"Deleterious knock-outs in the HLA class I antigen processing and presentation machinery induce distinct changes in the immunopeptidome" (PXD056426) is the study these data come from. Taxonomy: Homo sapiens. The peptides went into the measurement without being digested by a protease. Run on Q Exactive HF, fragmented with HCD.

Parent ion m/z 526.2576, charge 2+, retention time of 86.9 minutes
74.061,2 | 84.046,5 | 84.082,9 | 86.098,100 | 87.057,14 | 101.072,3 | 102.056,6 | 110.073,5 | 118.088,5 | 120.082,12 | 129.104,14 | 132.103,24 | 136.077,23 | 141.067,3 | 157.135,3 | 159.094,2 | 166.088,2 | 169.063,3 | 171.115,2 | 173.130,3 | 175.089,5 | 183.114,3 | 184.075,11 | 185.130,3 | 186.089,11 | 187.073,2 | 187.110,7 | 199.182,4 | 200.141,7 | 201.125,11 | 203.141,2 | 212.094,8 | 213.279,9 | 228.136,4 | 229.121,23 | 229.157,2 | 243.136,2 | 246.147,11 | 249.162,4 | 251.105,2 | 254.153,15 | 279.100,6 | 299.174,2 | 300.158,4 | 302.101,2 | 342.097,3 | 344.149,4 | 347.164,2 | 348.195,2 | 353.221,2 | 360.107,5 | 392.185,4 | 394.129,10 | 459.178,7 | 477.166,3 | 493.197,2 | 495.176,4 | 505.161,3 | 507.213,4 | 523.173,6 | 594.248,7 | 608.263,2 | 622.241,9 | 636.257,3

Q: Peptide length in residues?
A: Its length is 9 residues.

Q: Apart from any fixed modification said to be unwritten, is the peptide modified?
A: Nope.

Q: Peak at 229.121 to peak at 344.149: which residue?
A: With a residue mass of 115.027, aspartate (D) matches the gap of 115.028.

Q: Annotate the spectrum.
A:
ion	m/z
y1	132.10
y2	246.15
b2	229.12
b3	344.15
b4	459.18
b5	622.24
y2-H2O	228.14
y3-H2O	299.17
y3-NH3	300.16
a2	201.13
a5	594.25
internal-IA-CO	157.14
internal-IA	185.13
internal-AN	186.09
internal-DY-CO	251.11
internal-DY	279.10
internal-EDD-H2O	342.10
internal-YIA	348.20
internal-EDD	360.11
internal-DYI	392.19
internal-DDY	394.13
internal-DDYI	507.21
internal-EDDY	523.17
immonium E-H2O	84.05
immonium L/I	86.10
immonium N	87.06
immonium E	102.06
immonium Y	136.08

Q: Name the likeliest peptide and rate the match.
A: VEDDYIANL
Confidence: confident, 99%

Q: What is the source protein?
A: DnaJ homolog subfamily B member 12 (DNAJB12, Q9NXW2), residues 317 to 325.

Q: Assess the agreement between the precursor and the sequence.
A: Calculated m/z: 526.2508; error: +13.0 ppm.

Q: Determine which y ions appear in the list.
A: y1 and y2.